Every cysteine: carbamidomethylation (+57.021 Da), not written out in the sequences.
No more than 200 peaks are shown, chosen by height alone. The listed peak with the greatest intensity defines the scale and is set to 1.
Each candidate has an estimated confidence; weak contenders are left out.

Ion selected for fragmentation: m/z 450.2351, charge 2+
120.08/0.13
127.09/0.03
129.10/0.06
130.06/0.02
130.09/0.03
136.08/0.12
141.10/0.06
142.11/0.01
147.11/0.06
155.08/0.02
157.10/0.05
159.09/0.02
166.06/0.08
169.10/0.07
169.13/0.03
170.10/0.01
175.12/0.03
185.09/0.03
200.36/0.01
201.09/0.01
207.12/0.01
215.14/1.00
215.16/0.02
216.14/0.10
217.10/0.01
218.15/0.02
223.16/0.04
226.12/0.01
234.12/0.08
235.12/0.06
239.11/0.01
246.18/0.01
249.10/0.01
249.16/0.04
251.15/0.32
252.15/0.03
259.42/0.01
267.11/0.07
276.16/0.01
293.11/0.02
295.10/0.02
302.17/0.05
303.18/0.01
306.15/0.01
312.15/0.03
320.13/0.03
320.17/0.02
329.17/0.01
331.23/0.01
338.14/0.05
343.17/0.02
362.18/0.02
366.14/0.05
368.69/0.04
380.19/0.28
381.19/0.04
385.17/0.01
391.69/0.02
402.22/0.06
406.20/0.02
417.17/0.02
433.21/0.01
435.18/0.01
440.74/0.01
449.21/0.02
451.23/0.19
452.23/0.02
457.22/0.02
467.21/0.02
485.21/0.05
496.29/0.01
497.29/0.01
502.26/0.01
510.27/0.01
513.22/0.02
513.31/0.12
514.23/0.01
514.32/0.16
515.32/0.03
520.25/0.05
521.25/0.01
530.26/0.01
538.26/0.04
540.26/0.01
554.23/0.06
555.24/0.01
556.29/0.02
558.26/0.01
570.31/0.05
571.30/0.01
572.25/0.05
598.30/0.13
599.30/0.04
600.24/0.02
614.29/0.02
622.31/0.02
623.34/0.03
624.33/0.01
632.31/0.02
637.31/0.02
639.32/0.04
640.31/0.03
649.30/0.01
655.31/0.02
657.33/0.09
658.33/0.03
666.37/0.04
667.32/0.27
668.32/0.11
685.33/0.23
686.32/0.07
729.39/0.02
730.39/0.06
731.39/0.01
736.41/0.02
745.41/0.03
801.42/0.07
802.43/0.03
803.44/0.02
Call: LHEAFSPV
Probability: 0.98
Modified residues: none
Molecular formula: C42H62N10O12
Calculated mass: 898.4549 Da
Precursor mass error: +0.9 ppm
Share of listed intensity explained: 53%
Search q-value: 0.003
From protein: Coagulation factor XII (F12, P00748)
Residues: 449-456
Cleavage: one end was not made by the enzyme
Stretches of unproven order: L1-H2
Assigned peaks: F immonium (120.08); int. SP-CO (157.10); int. SP (185.09); int. EA (201.09); y2 (215.14); y2 isotope (216.14); a2 (223.16); b4^2 (226.12); int. HE-CO (239.11); int. HE-H2O (249.10); b2 (251.15); b2 isotope (252.15); int. HE (267.11); y3 (302.17); y3 isotope (303.18); int. HEA-H2O (320.13); int. HEA (338.14); b6^2 (343.17); b3-H2O (362.18); b3 (380.19); b3 isotope (381.19); b7^2 (391.69); b4-H2O (433.21); int. HEAF (485.21); y5-H2O (502.26); b5 (598.30); b5 isotope (599.30); a6 (657.33); a6 isotope (658.33); b6-H2O (667.32); b6-H2O isotope (668.32); b6 (685.33)

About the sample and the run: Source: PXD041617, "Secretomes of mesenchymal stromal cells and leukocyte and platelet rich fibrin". The sample derives from Homo sapiens. Sample details: material: L-PRF conditioned medium; extract: conditioned medium, 3 kDa ultrafiltration. Proteolysis: trypsin. The instrument in this experiment was LTQ Orbitrap Elite; ions were fragmented by HCD.